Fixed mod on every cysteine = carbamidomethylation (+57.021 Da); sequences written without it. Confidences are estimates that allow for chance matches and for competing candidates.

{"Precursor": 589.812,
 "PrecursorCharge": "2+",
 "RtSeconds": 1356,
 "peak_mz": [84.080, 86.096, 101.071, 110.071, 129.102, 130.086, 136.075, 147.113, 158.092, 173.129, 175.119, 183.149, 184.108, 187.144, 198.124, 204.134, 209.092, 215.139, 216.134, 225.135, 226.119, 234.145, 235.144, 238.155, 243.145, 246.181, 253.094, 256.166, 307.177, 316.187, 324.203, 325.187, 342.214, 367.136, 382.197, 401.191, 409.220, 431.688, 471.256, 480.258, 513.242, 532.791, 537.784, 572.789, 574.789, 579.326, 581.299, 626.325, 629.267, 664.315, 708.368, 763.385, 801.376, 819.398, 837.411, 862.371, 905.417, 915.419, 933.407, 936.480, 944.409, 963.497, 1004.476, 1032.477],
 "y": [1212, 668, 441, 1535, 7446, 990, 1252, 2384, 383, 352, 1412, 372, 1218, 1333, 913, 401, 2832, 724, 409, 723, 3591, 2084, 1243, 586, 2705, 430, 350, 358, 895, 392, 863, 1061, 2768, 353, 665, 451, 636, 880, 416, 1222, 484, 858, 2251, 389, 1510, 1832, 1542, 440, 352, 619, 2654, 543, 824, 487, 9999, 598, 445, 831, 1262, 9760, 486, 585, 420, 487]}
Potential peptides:
1. NKVEEVAYAR | 99%
Modified residues: none | Elemental formula: C51H83N15O17 | Neutral mass: 1177.609 Da
Explained peaks: 175.119 y1 +R | 409.220 y3 +YA | 480.258 y4 +A | 579.326 y5 +V | 708.368 y6 +E | 837.411 y7 +E | 936.480 y8 +V | 532.791 y9++ +K | 243.145 b2 +NK | 342.214 b3 +V | 471.256 b4 +E | 158.092 y1-NH3 | 819.398 y7-H2O | 225.135 b2-H2O | 226.119 b2-NH3 | 324.203 b3-H2O | 325.187 b3-NH3 | 581.299 precursor-NH3++ | 84.080 imm K-NH3 | 136.075 imm Y
Probably co-isolated: VYNHDLSDSK, 2+, precursor 589.28. Ions: 147.113 y1 | 234.145 y2 | 629.267 b5 | 664.315 y6 | 801.376 y7 | 915.419 y8 | 944.409 b8

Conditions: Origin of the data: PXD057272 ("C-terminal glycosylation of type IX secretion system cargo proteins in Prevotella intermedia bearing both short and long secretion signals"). The origin of the sample is Prevotella intermedia ATCC 25611 = DSM 20706. Sample details: strain: ATCC 25611; medium: brain-heart infusion and tryptic soy broth with hemin, vitamin K and cysteine; time: 24 h growth. Digestion: trypsin. The experiment used Orbitrap Fusion Lumos as its mass spectrometer.